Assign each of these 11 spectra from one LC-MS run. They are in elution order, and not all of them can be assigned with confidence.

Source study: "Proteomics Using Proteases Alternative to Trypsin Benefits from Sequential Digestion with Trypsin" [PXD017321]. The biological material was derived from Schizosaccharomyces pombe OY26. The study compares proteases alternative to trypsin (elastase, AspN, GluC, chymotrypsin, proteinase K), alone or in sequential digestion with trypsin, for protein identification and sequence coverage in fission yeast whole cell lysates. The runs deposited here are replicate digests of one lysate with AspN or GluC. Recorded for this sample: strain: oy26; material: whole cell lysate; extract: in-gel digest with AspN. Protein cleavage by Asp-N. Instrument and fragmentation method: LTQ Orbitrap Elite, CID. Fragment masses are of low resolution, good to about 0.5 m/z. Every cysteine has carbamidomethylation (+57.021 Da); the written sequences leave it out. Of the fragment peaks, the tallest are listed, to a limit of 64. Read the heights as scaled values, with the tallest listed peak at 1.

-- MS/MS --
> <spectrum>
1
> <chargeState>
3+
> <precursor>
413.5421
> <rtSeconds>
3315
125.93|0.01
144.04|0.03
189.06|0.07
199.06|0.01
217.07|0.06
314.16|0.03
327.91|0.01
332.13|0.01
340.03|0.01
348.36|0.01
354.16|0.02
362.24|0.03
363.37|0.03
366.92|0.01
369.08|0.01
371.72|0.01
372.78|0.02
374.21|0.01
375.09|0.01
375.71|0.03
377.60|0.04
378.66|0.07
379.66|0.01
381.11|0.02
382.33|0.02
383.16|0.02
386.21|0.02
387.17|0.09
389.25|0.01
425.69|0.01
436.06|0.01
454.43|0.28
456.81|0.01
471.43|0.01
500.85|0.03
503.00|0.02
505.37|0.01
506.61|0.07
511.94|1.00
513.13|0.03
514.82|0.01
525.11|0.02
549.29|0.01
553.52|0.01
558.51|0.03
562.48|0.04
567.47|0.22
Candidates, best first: not identified
Measured neutral mass: 1237.604 Da

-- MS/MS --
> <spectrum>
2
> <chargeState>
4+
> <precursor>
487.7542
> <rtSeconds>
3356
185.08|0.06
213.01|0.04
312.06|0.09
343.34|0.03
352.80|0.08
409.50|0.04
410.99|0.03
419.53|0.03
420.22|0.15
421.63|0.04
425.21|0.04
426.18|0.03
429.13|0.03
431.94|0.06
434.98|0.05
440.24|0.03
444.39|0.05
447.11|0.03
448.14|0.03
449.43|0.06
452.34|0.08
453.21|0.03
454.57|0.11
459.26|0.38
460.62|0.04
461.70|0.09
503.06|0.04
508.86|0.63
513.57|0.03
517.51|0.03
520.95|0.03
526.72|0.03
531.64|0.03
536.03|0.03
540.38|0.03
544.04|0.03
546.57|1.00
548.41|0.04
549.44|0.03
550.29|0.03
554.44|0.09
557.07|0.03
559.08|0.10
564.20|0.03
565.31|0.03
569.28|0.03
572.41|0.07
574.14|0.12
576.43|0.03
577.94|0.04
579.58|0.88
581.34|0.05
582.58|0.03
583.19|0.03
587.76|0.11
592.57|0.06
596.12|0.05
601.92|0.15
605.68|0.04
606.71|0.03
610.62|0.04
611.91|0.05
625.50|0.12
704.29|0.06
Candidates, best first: not identified
Measured neutral mass: 1946.988 Da

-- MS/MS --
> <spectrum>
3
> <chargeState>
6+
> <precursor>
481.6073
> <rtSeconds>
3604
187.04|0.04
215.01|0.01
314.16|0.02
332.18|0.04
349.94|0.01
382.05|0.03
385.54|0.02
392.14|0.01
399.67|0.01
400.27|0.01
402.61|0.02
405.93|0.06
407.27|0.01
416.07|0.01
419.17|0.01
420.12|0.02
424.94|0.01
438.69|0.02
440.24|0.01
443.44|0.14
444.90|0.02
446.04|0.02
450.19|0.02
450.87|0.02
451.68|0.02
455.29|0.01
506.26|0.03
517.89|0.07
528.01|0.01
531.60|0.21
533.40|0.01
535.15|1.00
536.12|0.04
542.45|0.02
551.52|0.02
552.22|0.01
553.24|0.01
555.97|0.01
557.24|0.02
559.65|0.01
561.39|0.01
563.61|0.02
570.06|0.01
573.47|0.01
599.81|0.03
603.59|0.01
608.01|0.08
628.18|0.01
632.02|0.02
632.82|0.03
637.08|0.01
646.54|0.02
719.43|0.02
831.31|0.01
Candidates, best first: none found
Measured neutral mass: 2883.600 Da

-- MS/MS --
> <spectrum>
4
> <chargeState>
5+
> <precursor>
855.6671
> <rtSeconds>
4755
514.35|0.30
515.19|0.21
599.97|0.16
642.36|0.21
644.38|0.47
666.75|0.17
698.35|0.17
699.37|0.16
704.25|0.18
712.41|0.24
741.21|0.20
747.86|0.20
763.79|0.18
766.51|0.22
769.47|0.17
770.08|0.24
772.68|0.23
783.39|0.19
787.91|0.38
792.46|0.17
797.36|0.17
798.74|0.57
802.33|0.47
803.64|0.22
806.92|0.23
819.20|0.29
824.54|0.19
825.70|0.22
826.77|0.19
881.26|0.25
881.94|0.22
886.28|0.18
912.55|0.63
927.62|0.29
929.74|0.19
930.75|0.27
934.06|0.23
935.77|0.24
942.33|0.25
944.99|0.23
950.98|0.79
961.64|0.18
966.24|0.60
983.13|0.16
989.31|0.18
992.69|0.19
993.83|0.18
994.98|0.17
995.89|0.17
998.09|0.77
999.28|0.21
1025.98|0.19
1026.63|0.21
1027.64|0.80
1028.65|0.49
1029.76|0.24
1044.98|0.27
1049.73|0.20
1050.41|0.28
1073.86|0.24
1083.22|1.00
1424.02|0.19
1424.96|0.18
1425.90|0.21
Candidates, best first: no reliable match
Measured neutral mass: 4273.299 Da

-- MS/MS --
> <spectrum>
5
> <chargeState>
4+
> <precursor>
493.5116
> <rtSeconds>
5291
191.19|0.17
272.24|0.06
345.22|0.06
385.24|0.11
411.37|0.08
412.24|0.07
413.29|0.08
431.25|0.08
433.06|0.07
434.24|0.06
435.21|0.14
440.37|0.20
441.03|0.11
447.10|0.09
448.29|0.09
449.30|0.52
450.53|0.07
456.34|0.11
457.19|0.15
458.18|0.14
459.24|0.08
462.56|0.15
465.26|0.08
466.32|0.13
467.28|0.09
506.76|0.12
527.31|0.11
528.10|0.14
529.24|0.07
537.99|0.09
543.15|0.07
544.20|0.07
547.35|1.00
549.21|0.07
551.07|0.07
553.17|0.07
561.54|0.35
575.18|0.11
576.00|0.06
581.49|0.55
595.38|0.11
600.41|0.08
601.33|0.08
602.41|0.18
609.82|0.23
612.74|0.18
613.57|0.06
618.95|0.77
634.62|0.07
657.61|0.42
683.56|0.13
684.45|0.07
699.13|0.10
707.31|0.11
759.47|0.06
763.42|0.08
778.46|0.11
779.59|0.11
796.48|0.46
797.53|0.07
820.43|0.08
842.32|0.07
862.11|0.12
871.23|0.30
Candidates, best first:
1. DGGDLTALVHERHPELLV (confidence 0.80)
2. other (confidence 0.20)
Measured neutral mass: 1970.017 Da
Peak identities:
- b17 3+, 618.95
- y15 3+, 581.49
- b16 2+, 871.23
- b16-H2O 2+, 862.11
- y6 or y12 2+, 707.31
- b9, 842.32
- b4, 345.22

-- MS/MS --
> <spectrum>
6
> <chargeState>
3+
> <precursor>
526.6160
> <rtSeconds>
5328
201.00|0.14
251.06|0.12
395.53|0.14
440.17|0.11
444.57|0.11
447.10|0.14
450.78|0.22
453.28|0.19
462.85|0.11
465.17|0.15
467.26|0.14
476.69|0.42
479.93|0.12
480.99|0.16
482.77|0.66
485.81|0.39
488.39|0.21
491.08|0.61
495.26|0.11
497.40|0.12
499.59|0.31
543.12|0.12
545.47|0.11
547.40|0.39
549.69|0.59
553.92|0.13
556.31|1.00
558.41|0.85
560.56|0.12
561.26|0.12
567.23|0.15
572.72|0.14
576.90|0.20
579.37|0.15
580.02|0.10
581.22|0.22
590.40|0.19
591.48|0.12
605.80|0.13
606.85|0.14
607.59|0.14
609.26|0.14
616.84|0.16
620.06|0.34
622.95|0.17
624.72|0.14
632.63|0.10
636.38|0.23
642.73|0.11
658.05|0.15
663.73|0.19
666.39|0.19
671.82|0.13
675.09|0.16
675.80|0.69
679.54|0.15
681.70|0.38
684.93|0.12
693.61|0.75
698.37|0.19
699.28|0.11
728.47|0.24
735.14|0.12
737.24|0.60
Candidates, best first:
1. DIHKDLQKLFFSS (confidence 0.95)
PTMs: none | Backbone bonds with an ion: 8 of 12 | Protein match: Pdp3-interacting factor 1 (ptf1, Q9P6N2) | Taxon: Schizosaccharomyces pombe | Measured neutral mass: 1576.826 Da
Peak identities:
- b11 2+, 693.61
- y11 2+, 675.80
- b12 2+, 737.24
- b10 2+, 620.06
- y6, 728.47
- b5, 609.26
- y10 2+, 606.85
- y9 2+, 543.12

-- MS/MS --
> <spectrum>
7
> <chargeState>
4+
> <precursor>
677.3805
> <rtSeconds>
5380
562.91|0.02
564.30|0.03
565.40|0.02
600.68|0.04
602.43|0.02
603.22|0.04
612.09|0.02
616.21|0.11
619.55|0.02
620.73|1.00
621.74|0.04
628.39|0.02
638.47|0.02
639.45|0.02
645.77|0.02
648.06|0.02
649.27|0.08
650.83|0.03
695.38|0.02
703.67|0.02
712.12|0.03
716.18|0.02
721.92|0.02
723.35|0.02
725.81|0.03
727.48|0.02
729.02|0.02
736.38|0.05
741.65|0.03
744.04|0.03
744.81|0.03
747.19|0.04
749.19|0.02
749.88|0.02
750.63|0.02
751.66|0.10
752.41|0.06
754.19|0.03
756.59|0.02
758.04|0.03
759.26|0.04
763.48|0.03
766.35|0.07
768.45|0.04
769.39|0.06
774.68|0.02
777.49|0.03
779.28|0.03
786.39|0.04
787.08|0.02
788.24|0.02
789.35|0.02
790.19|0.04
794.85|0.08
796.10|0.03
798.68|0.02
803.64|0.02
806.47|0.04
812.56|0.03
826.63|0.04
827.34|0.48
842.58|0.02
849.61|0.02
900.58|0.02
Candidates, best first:
1. DIPEGLFKFGTAVKPKLNAYGSRVV (confidence 0.60)
2. other (confidence 0.40)
Measured neutral mass: 2705.493 Da
Peak identities:
- y14 2+ or y21 3+, 751.66
- y22 3+, 794.85
- b8, 900.58

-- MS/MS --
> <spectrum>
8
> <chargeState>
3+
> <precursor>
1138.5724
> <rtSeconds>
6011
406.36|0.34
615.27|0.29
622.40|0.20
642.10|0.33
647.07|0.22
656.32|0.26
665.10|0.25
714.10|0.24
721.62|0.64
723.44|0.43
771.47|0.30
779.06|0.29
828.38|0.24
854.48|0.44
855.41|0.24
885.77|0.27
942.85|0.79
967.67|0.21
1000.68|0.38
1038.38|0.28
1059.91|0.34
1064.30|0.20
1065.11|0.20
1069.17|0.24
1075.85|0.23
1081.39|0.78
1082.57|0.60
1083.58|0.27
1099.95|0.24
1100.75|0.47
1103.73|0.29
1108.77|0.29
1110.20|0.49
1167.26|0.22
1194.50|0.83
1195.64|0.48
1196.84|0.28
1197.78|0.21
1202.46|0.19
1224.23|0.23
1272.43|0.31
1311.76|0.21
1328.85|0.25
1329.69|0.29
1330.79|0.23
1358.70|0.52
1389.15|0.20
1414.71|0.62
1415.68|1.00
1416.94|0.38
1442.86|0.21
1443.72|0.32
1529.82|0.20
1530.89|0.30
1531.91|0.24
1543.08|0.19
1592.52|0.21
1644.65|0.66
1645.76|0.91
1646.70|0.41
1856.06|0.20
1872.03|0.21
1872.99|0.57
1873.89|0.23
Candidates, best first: no confident match
Measured neutral mass: 3412.695 Da

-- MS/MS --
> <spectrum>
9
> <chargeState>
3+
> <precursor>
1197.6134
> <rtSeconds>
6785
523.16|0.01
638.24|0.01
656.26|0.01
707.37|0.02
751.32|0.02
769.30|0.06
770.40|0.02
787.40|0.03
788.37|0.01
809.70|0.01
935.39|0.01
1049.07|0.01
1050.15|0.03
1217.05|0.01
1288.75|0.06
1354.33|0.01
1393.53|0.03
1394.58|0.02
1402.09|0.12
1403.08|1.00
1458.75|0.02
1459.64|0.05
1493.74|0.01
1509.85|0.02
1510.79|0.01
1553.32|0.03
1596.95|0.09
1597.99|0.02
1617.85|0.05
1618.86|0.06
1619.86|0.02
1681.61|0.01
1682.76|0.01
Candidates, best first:
1. DEKLVADPSVYEM(+15.99)LHNIQVKWPFLSFDILQ (confidence 0.60)
2. other (confidence 0.40)
Measured neutral mass: 3589.818 Da
Peak identities:
- y23-H2O 2+ or y23-NH3 2+, 1402.09
- y26 2+, 1553.32
- y11, 1393.53
- y11 M+1, 1394.58

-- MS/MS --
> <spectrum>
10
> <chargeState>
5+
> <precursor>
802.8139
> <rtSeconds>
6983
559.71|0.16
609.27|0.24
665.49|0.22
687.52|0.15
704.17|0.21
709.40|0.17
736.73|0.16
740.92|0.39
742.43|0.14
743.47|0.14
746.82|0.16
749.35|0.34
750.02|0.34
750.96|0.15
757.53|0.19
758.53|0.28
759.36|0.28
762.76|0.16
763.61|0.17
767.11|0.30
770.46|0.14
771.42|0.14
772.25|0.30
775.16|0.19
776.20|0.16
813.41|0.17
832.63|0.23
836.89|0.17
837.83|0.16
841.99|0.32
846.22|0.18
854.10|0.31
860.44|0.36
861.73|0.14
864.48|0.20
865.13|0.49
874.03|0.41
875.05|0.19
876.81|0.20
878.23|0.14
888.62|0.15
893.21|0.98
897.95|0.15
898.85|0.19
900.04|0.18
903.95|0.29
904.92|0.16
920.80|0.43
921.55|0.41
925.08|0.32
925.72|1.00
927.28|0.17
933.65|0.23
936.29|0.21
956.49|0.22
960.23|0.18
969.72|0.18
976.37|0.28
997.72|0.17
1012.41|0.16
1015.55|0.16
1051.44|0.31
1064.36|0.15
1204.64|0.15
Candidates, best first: no peptide assigned
Measured neutral mass: 4009.033 Da

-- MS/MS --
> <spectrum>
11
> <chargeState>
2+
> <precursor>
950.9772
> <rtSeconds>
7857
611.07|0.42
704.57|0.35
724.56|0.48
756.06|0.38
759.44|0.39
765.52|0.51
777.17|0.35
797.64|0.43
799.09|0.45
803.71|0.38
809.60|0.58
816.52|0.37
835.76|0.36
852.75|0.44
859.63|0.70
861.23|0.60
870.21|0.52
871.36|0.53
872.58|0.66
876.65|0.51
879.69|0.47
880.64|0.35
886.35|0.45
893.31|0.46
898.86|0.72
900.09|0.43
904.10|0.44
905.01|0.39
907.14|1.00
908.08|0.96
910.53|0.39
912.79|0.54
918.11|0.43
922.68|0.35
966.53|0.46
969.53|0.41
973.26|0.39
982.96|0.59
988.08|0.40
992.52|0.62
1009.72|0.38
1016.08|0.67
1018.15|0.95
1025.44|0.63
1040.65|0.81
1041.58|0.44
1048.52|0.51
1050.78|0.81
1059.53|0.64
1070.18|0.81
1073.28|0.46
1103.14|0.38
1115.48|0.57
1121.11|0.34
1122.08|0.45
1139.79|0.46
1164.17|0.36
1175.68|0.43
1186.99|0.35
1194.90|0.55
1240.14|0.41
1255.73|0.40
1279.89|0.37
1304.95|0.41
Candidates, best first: no peptide assigned
Measured neutral mass: 1899.940 Da